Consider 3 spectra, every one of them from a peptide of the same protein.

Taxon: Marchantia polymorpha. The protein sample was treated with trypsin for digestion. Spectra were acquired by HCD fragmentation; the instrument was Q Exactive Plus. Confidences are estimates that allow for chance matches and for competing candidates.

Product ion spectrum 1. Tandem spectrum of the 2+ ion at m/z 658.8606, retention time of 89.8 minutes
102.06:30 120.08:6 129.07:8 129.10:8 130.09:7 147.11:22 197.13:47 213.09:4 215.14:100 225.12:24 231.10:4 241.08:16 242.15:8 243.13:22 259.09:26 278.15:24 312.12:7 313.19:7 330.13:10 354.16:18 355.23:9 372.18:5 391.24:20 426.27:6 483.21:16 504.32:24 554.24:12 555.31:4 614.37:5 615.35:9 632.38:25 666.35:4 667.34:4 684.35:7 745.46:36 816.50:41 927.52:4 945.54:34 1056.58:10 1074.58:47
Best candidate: EIEEALQLLMK (very strong, 99%)
Peak assignments: 102.06 (a1); 129.10 (y1-H2O); 130.09 (y1-NH3); 147.11 (y1); 215.14 (a2); 225.12 (b2-H2O); 231.10 (EE-CO internal); 241.08 (EE-H2O internal); 242.15 (LQ internal); 243.13 (b2); 259.09 (EE internal); 278.15 (y2); 312.12 (EEA-H2O internal); 313.19 (ALQ internal); 330.13 (EEA internal); 354.16 (b3-H2O); 355.23 (LQL internal); 372.18 (b3); 391.24 (y3); 426.27 (ALQL internal); 483.21 (b4-H2O); 504.32 (y4); 554.24 (b5-H2O); 615.35 (y5-NH3); 632.38 (y5); 745.46 (y6); 816.50 (y7); 927.52 (y8-H2O); 945.54 (y8); 1056.58 (y9-H2O); 1074.58 (y9)

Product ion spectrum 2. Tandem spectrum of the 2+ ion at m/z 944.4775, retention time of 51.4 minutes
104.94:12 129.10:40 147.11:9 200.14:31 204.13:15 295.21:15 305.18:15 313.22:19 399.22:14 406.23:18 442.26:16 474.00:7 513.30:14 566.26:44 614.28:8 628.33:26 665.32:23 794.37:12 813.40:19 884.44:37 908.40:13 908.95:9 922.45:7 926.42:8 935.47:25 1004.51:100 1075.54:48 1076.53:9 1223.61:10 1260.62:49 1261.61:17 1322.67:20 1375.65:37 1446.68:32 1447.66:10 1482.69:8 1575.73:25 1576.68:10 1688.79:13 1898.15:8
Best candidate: AKLEADGQAPLEVC(+57.02)TTGK (very strong, 99%)
Peak assignments: 129.10 (y1-H2O); 147.11 (y1); 200.14 (b2); 204.13 (y2); 295.21 (b3-H2O); 305.18 (y3); 313.22 (b3); 406.23 (y4); 442.26 (b4); 513.30 (b5); 566.26 (y5); 628.33 (b6); 665.32 (y6); 794.37 (y7); 813.40 (b8); 884.44 (b9); 908.95 (y17++); 935.47 (prec-H2O++); 1004.51 (y9); 1075.54 (y10); 1223.61 (b12); 1260.62 (y12); 1322.67 (b13); 1375.65 (y13); 1446.68 (y14); 1575.73 (y15); 1688.79 (y16)

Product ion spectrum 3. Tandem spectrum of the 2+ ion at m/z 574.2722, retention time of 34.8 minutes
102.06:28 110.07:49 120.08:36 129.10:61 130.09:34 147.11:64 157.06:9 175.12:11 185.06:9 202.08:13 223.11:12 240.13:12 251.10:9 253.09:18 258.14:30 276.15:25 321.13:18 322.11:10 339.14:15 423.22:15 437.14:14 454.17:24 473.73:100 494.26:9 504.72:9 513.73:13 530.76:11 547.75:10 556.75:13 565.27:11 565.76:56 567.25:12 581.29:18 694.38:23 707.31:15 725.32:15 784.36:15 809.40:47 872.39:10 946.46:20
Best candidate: SNHDLSAFEK (very strong, 99%)
Peak assignments: 102.06 (E immonium); 110.07 (H immonium); 120.08 (F immonium); 129.10 (y1-H2O); 130.09 (y1-NH3); 147.11 (y1); 185.06 (b2-NH3); 202.08 (b2); 253.09 (HD internal); 258.14 (y2-H2O); 276.15 (y2); 321.13 (b3-H2O); 322.11 (b3-NH3); 339.14 (b3); 423.22 (y3); 437.14 (b4-NH3); 454.17 (b4); 473.73 (y8++); 494.26 (y4); 530.76 (y9++); 565.27 (prec-H2O++); 565.76 (prec-NH3++); 567.25 (b5); 581.29 (y5); 694.38 (y6); 707.31 (b7-H2O); 725.32 (b7); 809.40 (y7); 872.39 (b8); 946.46 (y8)

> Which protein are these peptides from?
glycine--tRNA ligase (AXG93_2852s1130, A0A176WKK4).

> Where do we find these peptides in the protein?
EIEEALQLLMK (41-51), SNHDLSAFEK (437-446), AKLEADGQAPLEVCTTGK (493-510).

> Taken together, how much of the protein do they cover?
6% of the sequence (39 out of 696 residues).